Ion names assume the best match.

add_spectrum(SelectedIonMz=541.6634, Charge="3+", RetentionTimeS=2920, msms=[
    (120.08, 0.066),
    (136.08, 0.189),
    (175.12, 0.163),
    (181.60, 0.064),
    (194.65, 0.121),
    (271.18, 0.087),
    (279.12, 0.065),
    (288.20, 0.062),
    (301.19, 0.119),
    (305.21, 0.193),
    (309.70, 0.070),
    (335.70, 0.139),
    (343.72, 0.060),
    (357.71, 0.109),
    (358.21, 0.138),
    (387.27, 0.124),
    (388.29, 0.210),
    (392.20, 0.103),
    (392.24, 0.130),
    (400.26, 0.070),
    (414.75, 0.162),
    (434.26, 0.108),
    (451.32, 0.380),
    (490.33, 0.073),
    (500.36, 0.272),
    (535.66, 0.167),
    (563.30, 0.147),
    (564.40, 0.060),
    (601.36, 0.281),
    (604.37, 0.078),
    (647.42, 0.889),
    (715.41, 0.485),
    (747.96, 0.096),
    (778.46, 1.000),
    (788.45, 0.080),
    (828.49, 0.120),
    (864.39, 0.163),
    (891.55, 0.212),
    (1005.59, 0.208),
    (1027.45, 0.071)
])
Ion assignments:
y1 175.12
y2 288.20
y3 387.27
y4 500.36
y5 647.42
y6 778.46
y7 891.55
y8 1005.59
y10²⁺ 747.96
b3²⁺ 309.70
y2-NH3 271.18
b3-NH3 601.36
b3-NH3²⁺ 301.19
b4-NH3 715.41
b4-H2O²⁺ 357.71
b4-NH3²⁺ 358.21
b5-NH3 828.49
b5-NH3²⁺ 414.75
precursor-H2O³⁺ 535.66
int. MF 279.12
int. LMF 392.20
int. GK(+304.21) 490.33
int. GK(+304.21)N 604.37
immonium F 120.08
cleaved tag 305.21
Peptide candidates:
* QGK(+304.21)NLMFLVLR	99%
Monoisotopic mass: 1621.9663 Da | Mass error: +1.3 ppm | Bonds covered: 9 of 10 | From protein: Asparagine--tRNA ligase, cytoplasmic (Nars1, Q8BP47) | Residues: 151-161 | Observed mass: 1621.968 Da | Stretches of unproven order: G2-K3

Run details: Taxonomy: Mus musculus. Reduction, alkylation, SP3 cleanup, trypsin/Lys-C digestion, TMTpro-16plex labelling, pooling, basic pH reverse-phase fractionation (24 fractions, 12 analysed), stage-tip desalting, LC-MS/MS on Orbitrap Eclipse. Experimental condition: multiplex: pooled TMTpro-16plex channels of mixed experimental conditions. Protein cleavage by trypsin. MS/MS on Orbitrap Eclipse, fragmentation by HCD.